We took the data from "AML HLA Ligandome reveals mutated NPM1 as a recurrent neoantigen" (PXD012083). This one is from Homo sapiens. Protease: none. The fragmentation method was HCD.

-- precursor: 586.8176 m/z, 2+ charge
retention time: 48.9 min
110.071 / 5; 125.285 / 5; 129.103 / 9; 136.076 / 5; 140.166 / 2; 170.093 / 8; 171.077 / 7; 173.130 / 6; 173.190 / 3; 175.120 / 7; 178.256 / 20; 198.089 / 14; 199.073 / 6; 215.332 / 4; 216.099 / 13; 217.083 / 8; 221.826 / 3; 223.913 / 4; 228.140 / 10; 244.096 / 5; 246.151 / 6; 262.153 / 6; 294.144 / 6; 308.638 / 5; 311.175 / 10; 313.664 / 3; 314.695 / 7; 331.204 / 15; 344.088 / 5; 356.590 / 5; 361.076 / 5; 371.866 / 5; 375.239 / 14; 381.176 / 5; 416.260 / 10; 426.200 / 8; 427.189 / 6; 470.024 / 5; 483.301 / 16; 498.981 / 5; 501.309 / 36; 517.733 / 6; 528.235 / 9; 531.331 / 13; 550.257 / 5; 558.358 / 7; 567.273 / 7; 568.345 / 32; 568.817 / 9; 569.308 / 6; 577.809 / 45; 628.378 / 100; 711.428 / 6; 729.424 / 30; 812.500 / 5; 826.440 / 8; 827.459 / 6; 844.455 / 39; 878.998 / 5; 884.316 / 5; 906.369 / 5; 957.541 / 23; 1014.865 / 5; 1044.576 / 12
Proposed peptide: QSIDTPGVISR (confidence 0.99)
Modifications: none
Monoisotopic mass: 1171.6197 Da
Bond coverage: 9 of 10
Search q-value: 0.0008
Species: Homo sapiens
Neutral mass: 1171.621 Da
Stretches of unproven order: G7-V8
Peak assignments: 175.120 (y1); 198.089 (b2-H2O); 199.073 (b2-NH3); 216.099 (b2); 217.083 (int. DT); 262.153 (y2); 311.175 (b3-H2O); 314.695 (y6++); 375.239 (y3); 426.200 (b4-H2O); 427.189 (b4-NH3); 528.235 (b5-NH3); 531.331 (y5); 577.809 (precursor-H2O++); 628.378 (y6); 711.428 (y7-H2O); 729.424 (y7); 826.440 (y8-H2O); 844.455 (y8); 957.541 (y9); 1044.576 (y10)